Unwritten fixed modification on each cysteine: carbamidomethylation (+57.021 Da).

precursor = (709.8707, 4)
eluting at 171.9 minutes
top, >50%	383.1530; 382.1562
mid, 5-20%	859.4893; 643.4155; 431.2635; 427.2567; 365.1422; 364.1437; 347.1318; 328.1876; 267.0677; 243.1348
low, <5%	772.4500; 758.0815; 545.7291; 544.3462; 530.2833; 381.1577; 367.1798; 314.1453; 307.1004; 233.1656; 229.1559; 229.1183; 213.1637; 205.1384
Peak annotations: 431.2635 [y4], 544.3462 [y5 +L], 643.4155 [y6 +V], 859.4893 [y8 +SE], 213.1637 [b2 +LV], 328.1876 [b3 +D], 427.2567 [b4 +V], 229.1559 [y2-NH3]
ID: LVDVSYGGENGFNQAIELASEVLANVK (90%)
PTMs: none; Molecular formula: C125H198N32O43; Precursor mass error: +8.7 ppm; Backbone bonds with an ion: 7 of 26; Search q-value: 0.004; Protein's organism: Nematostella vectensis; Residues the ladder does not order: L1-V2, S5-A19, S20-E21, A24-K27

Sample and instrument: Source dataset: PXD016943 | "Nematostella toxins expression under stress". Organism(s): Nematostella vectensis. Sample conditions: material: whole polyps (3 females pooled); strain: North Carolina population; treatment: control (20 °C, normal conditions). The digestion used trypsin. Instrument: Q Exactive; fragmentation: HCD.